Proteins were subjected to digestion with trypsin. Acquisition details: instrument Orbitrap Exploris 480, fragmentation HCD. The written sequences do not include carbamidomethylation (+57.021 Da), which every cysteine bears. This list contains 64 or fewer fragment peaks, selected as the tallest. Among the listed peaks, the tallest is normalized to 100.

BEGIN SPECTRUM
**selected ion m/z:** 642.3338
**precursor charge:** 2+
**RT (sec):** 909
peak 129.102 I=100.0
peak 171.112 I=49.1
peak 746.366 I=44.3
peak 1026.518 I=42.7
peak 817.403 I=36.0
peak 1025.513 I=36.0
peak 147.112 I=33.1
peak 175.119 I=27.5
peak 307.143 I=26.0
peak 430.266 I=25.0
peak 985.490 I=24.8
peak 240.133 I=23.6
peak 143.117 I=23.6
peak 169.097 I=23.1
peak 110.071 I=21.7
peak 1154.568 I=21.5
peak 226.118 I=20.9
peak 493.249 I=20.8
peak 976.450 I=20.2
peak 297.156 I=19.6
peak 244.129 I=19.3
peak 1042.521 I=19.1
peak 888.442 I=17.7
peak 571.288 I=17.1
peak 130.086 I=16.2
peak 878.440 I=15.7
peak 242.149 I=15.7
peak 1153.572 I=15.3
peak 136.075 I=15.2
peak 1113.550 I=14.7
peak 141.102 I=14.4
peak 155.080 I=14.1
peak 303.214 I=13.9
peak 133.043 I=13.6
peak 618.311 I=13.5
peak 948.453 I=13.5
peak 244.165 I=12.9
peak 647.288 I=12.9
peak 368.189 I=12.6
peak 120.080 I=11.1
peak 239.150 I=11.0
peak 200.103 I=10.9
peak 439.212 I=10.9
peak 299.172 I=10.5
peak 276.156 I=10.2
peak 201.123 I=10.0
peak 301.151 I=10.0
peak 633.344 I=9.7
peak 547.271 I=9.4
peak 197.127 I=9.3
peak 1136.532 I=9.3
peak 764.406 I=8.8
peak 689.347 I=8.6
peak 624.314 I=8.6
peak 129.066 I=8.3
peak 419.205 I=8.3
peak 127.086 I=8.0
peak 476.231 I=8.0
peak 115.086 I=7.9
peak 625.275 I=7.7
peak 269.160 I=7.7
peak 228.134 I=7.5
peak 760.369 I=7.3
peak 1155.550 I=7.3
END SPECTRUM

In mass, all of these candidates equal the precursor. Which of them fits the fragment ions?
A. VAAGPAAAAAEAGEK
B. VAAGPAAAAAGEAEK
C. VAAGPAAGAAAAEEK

(C)

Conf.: 0.99
Ion assignments:
129.102 y1-H2O
130.086 y1-NH3
143.117 a2
147.112 y1
171.112 b2
200.103 AAG internal
226.118 AGP internal
240.133 PAA internal
242.149 b3
276.156 y2
297.156 AAGP internal
299.172 b4
368.189 PAAGA internal
476.231 y4
493.249 y11++
547.271 y5
618.311 y6
689.347 y7
746.366 y8
817.403 y9
888.442 y10
985.490 y11
1042.521 y12
1113.550 y13